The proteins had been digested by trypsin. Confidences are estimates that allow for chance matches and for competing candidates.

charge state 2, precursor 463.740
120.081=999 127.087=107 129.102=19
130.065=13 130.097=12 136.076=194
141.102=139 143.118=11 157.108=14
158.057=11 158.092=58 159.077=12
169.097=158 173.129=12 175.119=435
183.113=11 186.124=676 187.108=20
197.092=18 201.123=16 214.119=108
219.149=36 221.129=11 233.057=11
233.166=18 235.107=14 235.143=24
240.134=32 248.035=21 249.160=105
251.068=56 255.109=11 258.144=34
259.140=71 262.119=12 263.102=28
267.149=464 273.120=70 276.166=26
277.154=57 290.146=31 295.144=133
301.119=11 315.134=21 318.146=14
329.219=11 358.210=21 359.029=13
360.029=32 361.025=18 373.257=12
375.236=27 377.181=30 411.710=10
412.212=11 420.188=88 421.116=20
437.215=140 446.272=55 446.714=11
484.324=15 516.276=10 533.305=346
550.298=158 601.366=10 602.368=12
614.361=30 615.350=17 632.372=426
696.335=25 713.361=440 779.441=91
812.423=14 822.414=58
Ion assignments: 120.081 -> imm F | 136.076 -> imm Y | 157.108 -> y1-H2O | 158.092 -> y1-NH3 | 175.119 -> y1 | 186.124 -> a2 | 197.092 -> b2-NH3 | 214.119 -> b2 | 235.107 -> int FD-CO | 249.160 -> int YI-CO | 263.102 -> int FD | 273.120 -> y2-NH3 | 277.154 -> int YI | 290.146 -> y2 | 377.181 -> b3 | 420.188 -> y3-NH3 | 437.215 -> y3 | 550.298 -> y4 | 696.335 -> y5-NH3 | 713.361 -> y5 | 812.423 -> y6
Sequence: NVYIFDR
Estimated probability: 0.99
Modified residues: none
Elemental formula: C43H63N11O12
Calculated monoisotopic mass: 925.4658 Da
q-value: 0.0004
Protein match: WD repeat-containing protein 19 (PTSG_12128, F2U6M0)
Protein positions: 37-43
Observed mass: 925.465 Da
Order not fixed by the main ion series: none
Probably co-isolated: FFVSAVTR/2 at m/z 463.76, with 276.166 -> y2 | 295.144 -> b2 | 375.236 -> y3 | 446.272 -> y4 | 533.305 -> y5 | 632.372 -> y6 | 779.441 -> y7